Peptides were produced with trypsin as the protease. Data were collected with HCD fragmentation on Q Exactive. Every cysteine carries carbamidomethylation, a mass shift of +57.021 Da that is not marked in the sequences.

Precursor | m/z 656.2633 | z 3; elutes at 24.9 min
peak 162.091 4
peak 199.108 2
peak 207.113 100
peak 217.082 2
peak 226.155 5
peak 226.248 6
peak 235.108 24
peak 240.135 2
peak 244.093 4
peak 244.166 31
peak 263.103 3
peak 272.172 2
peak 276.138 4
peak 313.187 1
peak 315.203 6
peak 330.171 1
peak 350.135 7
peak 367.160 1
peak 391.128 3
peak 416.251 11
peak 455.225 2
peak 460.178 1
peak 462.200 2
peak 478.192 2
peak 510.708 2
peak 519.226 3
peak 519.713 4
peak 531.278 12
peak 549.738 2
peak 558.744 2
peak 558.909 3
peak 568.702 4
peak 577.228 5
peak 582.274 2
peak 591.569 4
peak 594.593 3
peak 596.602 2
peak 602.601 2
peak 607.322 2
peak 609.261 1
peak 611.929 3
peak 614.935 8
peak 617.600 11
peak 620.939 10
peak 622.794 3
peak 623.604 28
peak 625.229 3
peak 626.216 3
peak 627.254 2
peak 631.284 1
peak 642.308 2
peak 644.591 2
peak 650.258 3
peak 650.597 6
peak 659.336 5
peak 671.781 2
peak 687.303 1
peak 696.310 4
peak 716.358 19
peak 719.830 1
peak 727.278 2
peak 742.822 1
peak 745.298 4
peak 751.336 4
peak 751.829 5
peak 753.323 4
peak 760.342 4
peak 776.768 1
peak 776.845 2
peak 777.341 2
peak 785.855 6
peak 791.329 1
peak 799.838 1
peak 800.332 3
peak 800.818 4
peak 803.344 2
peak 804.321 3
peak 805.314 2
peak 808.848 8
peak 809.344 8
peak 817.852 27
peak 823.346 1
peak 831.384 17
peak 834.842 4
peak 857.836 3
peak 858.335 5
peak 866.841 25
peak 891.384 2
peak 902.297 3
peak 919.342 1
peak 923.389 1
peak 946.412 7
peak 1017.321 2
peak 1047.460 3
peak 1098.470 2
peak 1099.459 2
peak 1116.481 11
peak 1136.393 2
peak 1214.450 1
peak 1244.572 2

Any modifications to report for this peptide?
Yes. Mods: oxidation on M5 and phosphorylation on S7.

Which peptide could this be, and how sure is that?
SFDQM[+15.9949]KS[+79.9663]TDDGQDTAPK (confidence 98%)

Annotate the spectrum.
207.113 -> a(2), 217.082 -> int(TD), 226.155 -> y(2)-H2O, 235.108 -> b(2), 244.093 -> int(DQ), 244.166 -> y(2), 263.103 -> int(FD), 276.138 -> int(M[+15.9949]K), 315.203 -> y(3), 330.171 -> y(6) 2+, 350.135 -> b(3), 391.128 -> int(DQM[+15.9949]), 416.251 -> y(4), 462.200 -> b(8)-H3PO4 2+, 478.192 -> b(4), 519.226 -> int(DQM[+15.9949]K), 519.713 -> b(9)-H3PO4 2+, 531.278 -> y(5), 558.744 -> y(11)-H3PO4 2+, 568.702 -> b(9) 2+, 577.228 -> b(10)-H3PO4 2+, 622.794 -> y(12)-H3PO4 2+, 623.604 -> parent-H3PO4 3+, 625.229 -> b(5), 626.216 -> b(10) 2+, 627.254 -> y(16) 3+, 642.308 -> y(6)-NH3, 650.258 -> parent-H2O 3+, 650.597 -> parent-H2O 3+ isotope, 659.336 -> y(6), 671.781 -> y(12) 2+, 696.310 -> y(13)-H3PO4 2+, 716.358 -> y(7), 727.278 -> b(13)-H3PO4 2+, 745.298 -> y(13) 2+, 753.323 -> b(6), 760.342 -> y(14)-H3PO4 2+, 800.818 -> y(14)-NH3 2+, 817.852 -> y(15)-H3PO4 2+, 831.384 -> y(8), 834.842 -> y(15)-CH4SO 2+, 857.836 -> y(15)-H2O 2+, 858.335 -> y(15)-NH3 2+, 866.841 -> y(15) 2+, 891.384 -> y(16)-H3PO4 2+, 923.389 -> b(8)-H3PO4, 946.412 -> y(9), 1047.460 -> y(10), 1116.481 -> y(11)-H3PO4, 1136.393 -> b(9), 1214.450 -> y(11), 1244.572 -> y(12)-H3PO4